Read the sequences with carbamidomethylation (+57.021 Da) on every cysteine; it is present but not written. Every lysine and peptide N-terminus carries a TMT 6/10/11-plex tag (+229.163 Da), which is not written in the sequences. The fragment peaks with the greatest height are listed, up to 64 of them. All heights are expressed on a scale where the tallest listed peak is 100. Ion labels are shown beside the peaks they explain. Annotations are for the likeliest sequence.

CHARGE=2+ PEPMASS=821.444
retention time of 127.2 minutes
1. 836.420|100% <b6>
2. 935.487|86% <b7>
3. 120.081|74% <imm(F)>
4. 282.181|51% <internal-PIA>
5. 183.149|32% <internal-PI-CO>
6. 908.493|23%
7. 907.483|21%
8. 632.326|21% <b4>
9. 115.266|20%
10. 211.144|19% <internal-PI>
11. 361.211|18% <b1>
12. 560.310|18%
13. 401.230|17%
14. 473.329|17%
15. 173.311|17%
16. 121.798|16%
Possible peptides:
  MVGDFGVPIAIFF | 75%
  another sequence or form | 25%
Neutral mass: 1640.873 Da

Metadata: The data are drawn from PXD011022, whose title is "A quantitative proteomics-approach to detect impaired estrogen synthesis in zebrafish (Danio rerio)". The sample was taken from Danio rerio. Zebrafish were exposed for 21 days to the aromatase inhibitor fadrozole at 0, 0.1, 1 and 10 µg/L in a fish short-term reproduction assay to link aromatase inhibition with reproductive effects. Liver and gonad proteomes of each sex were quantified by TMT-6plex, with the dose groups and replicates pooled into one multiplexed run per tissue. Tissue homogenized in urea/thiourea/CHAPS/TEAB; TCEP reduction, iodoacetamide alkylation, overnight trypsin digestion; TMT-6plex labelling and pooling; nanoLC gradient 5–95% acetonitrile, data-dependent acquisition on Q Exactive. Sample conditions: material: liver; time: 21 days exposure. Peptides were generated by digestion with trypsin. Tandem mass spectra were obtained on Q Exactive.